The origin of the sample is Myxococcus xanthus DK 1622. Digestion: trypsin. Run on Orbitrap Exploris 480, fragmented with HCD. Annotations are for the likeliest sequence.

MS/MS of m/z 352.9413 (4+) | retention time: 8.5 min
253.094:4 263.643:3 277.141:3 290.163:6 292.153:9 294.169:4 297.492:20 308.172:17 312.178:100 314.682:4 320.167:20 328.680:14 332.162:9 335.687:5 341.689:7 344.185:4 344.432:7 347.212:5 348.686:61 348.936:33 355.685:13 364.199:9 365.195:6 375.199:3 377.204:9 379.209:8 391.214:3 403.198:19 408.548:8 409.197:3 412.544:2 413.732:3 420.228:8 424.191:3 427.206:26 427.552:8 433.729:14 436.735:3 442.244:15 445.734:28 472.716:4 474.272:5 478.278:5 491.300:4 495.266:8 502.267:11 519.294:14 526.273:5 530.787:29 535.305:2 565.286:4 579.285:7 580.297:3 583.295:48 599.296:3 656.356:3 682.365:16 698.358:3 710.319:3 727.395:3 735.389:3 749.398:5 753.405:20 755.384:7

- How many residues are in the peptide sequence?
  The peptide has 13 residues.

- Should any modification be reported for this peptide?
  None.

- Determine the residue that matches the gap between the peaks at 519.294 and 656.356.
  Taking the difference yields 137.062, in agreement with histidine (H), residue mass 137.059.

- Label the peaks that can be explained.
  312.18 [y2 +HR], 427.21 [y3 +D], 526.27 [y4 +V], 263.64 [y4(2+)], 583.30 [y5 +G], 292.15 [y5(2+)], 682.37 [y6 +V], 341.69 [y6(2+)], 753.41 [y7 +A], 377.20 [y7(2+)], 445.73 [y8(2+) +H], 297.49 [y8(3+)], 495.27 [y9(2+) +V], 530.79 [y10(2+) +A], 408.55 [y11(3+) +Y], 427.55 [y12(3+) +G], 420.23 [b4], 519.29 [b5 +V], 656.36 [b6 +H], 328.68 [b6(2+)], 727.40 [b7 +A], 364.20 [b7(2+)], 413.73 [b8(2+) +V], 442.24 [b9(2+) +G], 294.17 [y2-H2O], 409.20 [y3-H2O], 565.29 [y5-H2O], 735.39 [y7-H2O], 436.74 [y8-H2O(2+)], 332.16 [b3-NH3], 403.20 [b4-NH3], 502.27 [b5-NH3], 320.17 [b6-NH3(2+)], 355.69 [b7-NH3(2+)], 433.73 [b9-NH3(2+)], 491.30 [a5], 348.69 [prec-NH3(4+)], 253.09 [internal-DH], 308.17 [internal-AVH], 365.20 [internal-HAVG], 379.21 [internal-AVHA], 348.94 [prec-NH3(4+)+i]

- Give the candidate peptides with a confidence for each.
  KGYAVHAVGVDHR
Est. probability: 0.99